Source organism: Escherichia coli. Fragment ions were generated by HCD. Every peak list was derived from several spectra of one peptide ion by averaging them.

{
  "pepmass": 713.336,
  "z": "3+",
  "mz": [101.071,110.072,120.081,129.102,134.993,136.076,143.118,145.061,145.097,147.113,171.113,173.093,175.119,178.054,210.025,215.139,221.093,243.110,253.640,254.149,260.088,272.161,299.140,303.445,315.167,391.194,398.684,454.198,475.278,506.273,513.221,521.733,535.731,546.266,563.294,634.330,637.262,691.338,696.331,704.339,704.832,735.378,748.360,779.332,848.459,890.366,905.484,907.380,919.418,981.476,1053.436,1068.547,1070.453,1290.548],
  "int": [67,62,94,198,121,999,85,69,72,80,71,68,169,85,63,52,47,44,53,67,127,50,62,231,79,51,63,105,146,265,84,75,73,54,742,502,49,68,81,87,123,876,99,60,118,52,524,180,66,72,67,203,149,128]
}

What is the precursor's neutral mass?
2136.986 Da = 3 × (m/z − 1.00728).

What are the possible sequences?
SGDYNKNQYYGITAGPAYR 99%

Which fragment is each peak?
136.076 is imm Y, 735.378 is y7, 563.294 is y5, 905.484 is y9, 634.330 is y6, 506.273 is y4, 1068.547 is y10, 175.119 is y1, 1070.453 is b9, 1290.548 is b11, 260.088 is b3, 848.459 is y8, 454.198 is b8 2+, 143.118 is int. GI-CO, 535.731 is b9 2+, 145.097 is int. TA-CO, 171.113 is int. GI, 145.061 is b2, 173.093 is int. TA, 101.071 is imm Q, 1053.436 is b9-NH3, 254.149 is int. GIT-H2O, 779.332 is b7, 546.266 is y5-NH3, 253.640 is y4 2+, 890.366 is b8-NH3, 215.139 is int. IT, 272.161 is int. GIT, 637.262 is b11-NH3 2+, 221.093 is int. YG, 243.110 is int. NQ

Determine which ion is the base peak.
m/z 136.076 is identified as imm Y, representing the immonium ion of tyrosine.

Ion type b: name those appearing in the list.
b2, b3, b7, b8, b9 and b11.

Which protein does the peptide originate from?
Outer membrane protein X (ompX, P0A917), residues 77 to 95.

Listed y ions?
y1, y4, y5, y6, y7, y8, y9 and y10.